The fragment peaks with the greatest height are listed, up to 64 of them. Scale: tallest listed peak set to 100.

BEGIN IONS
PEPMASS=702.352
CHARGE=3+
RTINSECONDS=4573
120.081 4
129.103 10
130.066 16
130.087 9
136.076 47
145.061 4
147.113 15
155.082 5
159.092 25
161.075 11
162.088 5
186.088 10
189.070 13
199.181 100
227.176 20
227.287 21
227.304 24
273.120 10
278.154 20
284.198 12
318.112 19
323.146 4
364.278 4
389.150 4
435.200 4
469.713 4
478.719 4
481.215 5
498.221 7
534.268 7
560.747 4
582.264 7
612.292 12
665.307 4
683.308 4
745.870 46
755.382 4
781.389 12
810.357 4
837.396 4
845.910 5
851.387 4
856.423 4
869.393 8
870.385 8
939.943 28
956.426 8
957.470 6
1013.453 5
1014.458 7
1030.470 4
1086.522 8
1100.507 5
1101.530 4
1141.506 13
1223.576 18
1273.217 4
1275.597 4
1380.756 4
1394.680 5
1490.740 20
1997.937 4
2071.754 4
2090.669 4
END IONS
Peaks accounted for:
147.113 → y1 +K
278.154 → y2 +M
755.382 → y6
856.423 → y7 +T
957.470 → y8 +T
1086.522 → y9 +E
1223.576 → y10 +H
612.292 → y10++
1490.740 → y13 +PGI
745.870 → y13++
781.389 → y14++ +A
845.910 → y15++ +E
939.943 → y17++ +GM
227.176 → b2 +LI
284.198 → b3 +G
129.103 → y1-H2O
130.087 → y1-NH3
837.396 → y15-NH3++
199.181 → a2
155.082 → int(PG)
161.075 → int(GM-CO)
189.070 → int(GM)
318.112 → int(GME)
389.150 → int(GMEA)
534.268 → int(PGIHE)
136.076 → imm(Y)
Putative peptide: LIGMEAPGIHETTYNSIMK, 99%
Calculated mass: 2104.0333 Da | Backbone bonds with an ion: 12 of 18 | Taxon: Arabidopsis thaliana | Residues whose order the peaks leave open: P7-I9, Y14-I17

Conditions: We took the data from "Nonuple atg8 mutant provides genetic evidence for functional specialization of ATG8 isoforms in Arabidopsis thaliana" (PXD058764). Species sampled: Arabidopsis thaliana. Sample conditions: strain: Col-0; material: seedlings, 7-day-old; extract: streptavidin pull-down of biotinylated proteins, on-bead trypsin digest. Protein digestion was performed with trypsin. Instrument: Orbitrap Exploris 480; fragmentation: HCD.